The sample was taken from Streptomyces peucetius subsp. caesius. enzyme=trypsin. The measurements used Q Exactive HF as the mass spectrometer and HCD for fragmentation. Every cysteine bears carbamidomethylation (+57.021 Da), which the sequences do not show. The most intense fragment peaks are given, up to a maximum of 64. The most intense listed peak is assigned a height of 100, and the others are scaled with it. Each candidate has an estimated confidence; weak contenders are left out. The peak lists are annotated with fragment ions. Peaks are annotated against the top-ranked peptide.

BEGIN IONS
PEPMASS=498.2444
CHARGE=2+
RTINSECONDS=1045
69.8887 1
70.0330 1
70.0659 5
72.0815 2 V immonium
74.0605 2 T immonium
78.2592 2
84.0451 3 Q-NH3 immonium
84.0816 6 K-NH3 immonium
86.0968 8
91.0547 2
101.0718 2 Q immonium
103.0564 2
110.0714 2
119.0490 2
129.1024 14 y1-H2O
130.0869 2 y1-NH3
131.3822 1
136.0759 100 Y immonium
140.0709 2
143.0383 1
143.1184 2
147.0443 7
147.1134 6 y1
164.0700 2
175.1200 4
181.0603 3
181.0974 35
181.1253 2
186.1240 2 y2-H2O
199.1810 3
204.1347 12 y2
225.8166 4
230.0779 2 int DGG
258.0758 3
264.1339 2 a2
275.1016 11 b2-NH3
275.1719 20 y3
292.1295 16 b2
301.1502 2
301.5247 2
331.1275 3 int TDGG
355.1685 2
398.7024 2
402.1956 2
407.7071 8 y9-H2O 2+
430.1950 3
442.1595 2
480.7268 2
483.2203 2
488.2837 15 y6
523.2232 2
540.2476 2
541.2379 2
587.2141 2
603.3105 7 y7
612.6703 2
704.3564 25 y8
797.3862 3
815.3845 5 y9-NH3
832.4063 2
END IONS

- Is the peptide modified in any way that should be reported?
  No, there is none to report.

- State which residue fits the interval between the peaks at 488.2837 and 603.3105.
  The residue matching the gap of 115.0268 is aspartate (D), residue mass 115.0269.

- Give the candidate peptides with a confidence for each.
  1. YQTDGGVAGK - 0.99

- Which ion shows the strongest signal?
  The signal at m/z 136.0759 is annotated Y immonium: the immonium ion of tyrosine.

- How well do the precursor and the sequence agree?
  The m/z calculates to 498.2433, so the error is +2.3 ppm.

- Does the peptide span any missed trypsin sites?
  No.

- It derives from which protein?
  Immune inhibitor A (OGH68_13245, A0ABY6I6I0), residues 581 to 590.